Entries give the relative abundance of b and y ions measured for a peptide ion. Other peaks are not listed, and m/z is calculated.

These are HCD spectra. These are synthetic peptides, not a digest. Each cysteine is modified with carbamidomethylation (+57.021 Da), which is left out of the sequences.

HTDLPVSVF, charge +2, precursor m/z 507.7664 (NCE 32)
166.086=65 "y1"|239.114=8 "b2"|
265.155=19 "y2"|282.642=20 "b5^2+"|
354.141=8 "b3"|375.693=6 "b7^2+"|
467.225=100 "b4"|663.346=26 "b6"|
750.378=20 "b7"|849.446=12 "b8"

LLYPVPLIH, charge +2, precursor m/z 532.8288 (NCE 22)
156.077=2 "y1"|227.175=56 "b2"|
269.161=1 "y2"|289.687=1 "y5^2+"|
338.213=12 "y6^2+"|382.245=1 "y3"|
390.239=30 "b3"|419.745=100 "y7^2+"|
476.287=1 "y8^2+"|479.298=14 "y4"|
487.292=1 "b4"|578.366=3 "y5"|
586.360=1 "b5"|675.419=97 "y6"|
683.413=2 "b6"|796.497=1 "b7"|
838.482=39 "y7"|909.581=1 "b8"|
951.566=2 "y8"

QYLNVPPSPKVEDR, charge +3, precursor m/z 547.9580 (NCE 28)
175.119=5 "y1"|290.146=3 "y2"|
292.129=3 "b2"|372.206=6 "y6^2+"|
405.213=2 "b3"|415.722=2 "y7^2+"|
464.248=6 "y8^2+"|512.775=100 "y9^2+"|
518.257=3 "y4"|519.256=2 "b4"|
562.309=10 "y10^2+"|562.809=5 "b10^2+"|
618.325=1 "b5"|619.330=9 "y11^2+"|
646.352=1 "y5"|675.872=14 "y12^2+"|
676.864=2 "b12^2+"|743.405=5 "y6"|
757.404=3 "y13^2+"|830.437=2 "y7"|
927.489=5 "y8"|1024.542=6 "y9"

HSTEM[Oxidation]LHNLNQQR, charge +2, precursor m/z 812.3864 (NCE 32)
175.119=27 "y1"|225.098=92 "b2"|
455.188=22 "b4"|545.279=35 "y4"|
658.363=30 "y5"|700.341=25 "y11^2+"|
715.308=28 "b6"|743.857=47 "y12^2+"|
772.406=90 "y6"|909.465=100 "y7"|
1022.549=53 "y8"|1169.584=22 "y9"|
1399.675=30 "y11"|1486.707=22 "y12"

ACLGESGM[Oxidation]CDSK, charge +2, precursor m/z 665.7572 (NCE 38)
147.113=6 "y1"|232.075=100 "b2"|
234.145=21 "y2"|345.159=6 "b3"|
349.172=9 "y3"|509.202=25 "y4"|
713.259=12 "y6"|800.291=26 "y7"|
929.334=7 "y8"|986.355=33 "y9"|
1099.439=19 "y10"

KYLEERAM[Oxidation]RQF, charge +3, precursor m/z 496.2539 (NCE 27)
166.086=1 "y1"|292.166=3 "b2"|
294.145=1 "y2"|405.250=1 "b3"|
410.222=1 "b6^2+"|412.713=2 "y6^2+"|
445.740=2 "b7^2+"|450.246=1 "y3"|
477.235=16 "y7^2+"|519.258=1 "b8^2+"|
534.292=2 "b4"|541.756=11 "y8^2+"|
597.308=2 "b9^2+"|598.298=61 "y9^2+"|
663.335=1 "b5"|668.318=1 "y5"|
679.830=100 "y10^2+"

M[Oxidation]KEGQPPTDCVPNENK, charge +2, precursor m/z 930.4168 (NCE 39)
147.113=7 "y1"|261.156=22 "y2"|
276.138=31 "b2"|390.198=6 "y3"|
405.180=20 "b3"|504.241=10 "y4"|
590.260=13 "b5"|601.294=100 "y5"|
635.790=5 "y11^2+"|700.362=8 "y6"|
975.420=7 "y8"|1076.468=6 "y9"|
1173.521=12 "y10"|1270.573=35 "y11"

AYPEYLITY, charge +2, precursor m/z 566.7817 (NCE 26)
182.081=95 "y1"|235.108=20 "b2"|
283.129=100 "y2"|396.213=7 "y3"|
461.203=4 "b4"|509.297=3 "y4"|
624.266=12 "b5"|672.360=2 "y5"|
737.350=41 "b6"|850.435=22 "b7"|
898.456=26 "y7"|951.482=11 "b8"

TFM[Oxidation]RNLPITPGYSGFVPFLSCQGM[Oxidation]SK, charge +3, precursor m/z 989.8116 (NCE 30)
147.113=2 "y1"|234.145=2 "y2"|
381.180=1 "y3"|438.202=7 "y4"|
438.723=2 "b7^2+"|545.789=2 "b9^2+"|
566.260=2 "y5"|585.768=34 "y10^2+"|
622.826=2 "b11^2+"|635.302=6 "y11^2+"|
666.303=4 "b5"|704.358=3 "b12^2+"|
726.291=7 "y6"|747.874=2 "b13^2+"|
776.385=2 "b14^2+"|779.387=31 "b6"|
813.323=25 "y7"|849.919=11 "b15^2+"|
899.453=8 "b16^2+"|939.432=8 "y17^2+"|
989.524=48 "b8"|1073.475=8 "y9"|
1090.571=54 "b9"|1170.528=100 "y10"|
1244.646=6 "b11"|1269.597=9 "y11"|
1407.709=2 "b12"|1473.687=2 "y13"|
1551.762=2 "b14"|1560.719=2 "y14"|
1877.856=2 "y17"

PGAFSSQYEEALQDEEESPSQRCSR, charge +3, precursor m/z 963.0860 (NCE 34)
155.081=54 "b2"|175.119=22 "y1"|
226.119=100 "b3"|373.187=15 "b4"|
489.233=27 "y8^2+"|553.754=11 "y9^2+"|
682.797=39 "y11^2+"|740.310=14 "y12^2+"|
804.339=17 "y13^2+"|860.881=10 "y14^2+"|
896.400=28 "y15^2+"|960.921=15 "y16^2+"|
977.458=11 "y8"|1025.443=37 "y17^2+"|
1106.974=67 "y18^2+"|1214.520=56 "y20^2+"|
1258.036=74 "y21^2+"|1331.570=19 "y22^2+"|
1367.088=13 "y23^2+"|1395.599=27 "y24^2+"

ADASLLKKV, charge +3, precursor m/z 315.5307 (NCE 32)
118.086=14 "y1"|187.071=76 "b2"|
244.184=4 "y4^2+"|246.181=100 "y2"|
300.726=12 "y5^2+"|344.242=17 "y6^2+"|
374.276=58 "y3"|379.760=8 "y7^2+"|
487.360=43 "y4"|600.444=16 "y5"|
687.476=21 "y6"

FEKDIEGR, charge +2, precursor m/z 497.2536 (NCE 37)
175.119=13 "y1"|232.140=34 "y2"|
277.118=9 "b2"|359.198=22 "y6^2+"|
361.183=20 "y3"|405.213=1 "b3"|
423.719=4 "y7^2+"|474.267=60 "y4"|
520.240=6 "b4"|589.294=100 "y5"|
717.389=68 "y6"|846.432=22 "y7"